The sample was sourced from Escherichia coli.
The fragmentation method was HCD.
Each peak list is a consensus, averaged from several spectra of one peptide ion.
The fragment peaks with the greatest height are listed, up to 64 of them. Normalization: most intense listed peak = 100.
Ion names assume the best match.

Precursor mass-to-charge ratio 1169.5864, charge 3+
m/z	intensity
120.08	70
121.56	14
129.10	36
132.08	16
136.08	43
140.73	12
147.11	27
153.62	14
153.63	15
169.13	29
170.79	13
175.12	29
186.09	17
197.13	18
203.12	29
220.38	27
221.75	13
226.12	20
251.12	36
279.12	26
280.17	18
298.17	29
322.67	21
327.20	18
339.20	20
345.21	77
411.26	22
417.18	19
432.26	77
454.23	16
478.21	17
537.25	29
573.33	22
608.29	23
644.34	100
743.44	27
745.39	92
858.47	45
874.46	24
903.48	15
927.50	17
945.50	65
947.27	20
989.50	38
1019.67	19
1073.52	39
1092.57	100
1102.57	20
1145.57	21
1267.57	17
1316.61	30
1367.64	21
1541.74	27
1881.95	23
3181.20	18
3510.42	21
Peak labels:
120.08: immonium F
136.08: immonium Y
251.12: a2
279.12: b2
280.17: internal-PVT-H2O
298.17: internal-PVT
411.26: internal-PVTI
478.21: b4
537.25: y4
608.29: y5
874.46: y18-H2O++
989.50: y10-H2O
1073.52: b9
1316.61: b12
1367.64: y14
1541.74: b14
Potential peptides:
  FMAQMLTHIAGDKPVTILTATSGDTGAAVAHAFY	uncertain